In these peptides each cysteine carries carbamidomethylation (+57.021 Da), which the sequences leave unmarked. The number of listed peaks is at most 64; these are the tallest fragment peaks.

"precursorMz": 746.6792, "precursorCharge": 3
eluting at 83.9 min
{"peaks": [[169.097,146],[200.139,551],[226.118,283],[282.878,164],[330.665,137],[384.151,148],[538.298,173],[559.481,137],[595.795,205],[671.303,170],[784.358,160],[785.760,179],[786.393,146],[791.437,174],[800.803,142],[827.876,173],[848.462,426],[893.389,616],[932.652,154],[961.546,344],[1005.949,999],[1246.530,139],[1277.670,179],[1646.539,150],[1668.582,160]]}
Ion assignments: 595.795 = y10^2 | 784.358 = y13^2 +FDD | 827.876 = y14^2 +S | 893.389 = y15^2 +M | 1005.949 = y17^2 +PQ | 200.139 = a2 | 226.118 = int(PQ)
Top candidate: NIPQMSFDDTGREPEQAFR (0.90)
Modified residues: none
Chemical formula: C95H144N28O33S
Monoisotopic mass: 2237.0171 Da
Error: -0.6 ppm
Precursor neutral mass: 2237.016 Da
Order not shown by the fragments: N1-I2, P3-Q4, F7-D9, T10-R19

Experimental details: The sample analysed here came from Sparus aurata. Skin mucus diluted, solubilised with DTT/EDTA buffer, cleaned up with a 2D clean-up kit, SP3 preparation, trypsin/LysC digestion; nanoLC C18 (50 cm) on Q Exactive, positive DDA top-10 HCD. Experimental condition: material: skin mucus; treatment: hypoxia. The proteins underwent trypsin digestion. Spectra from Q Exactive.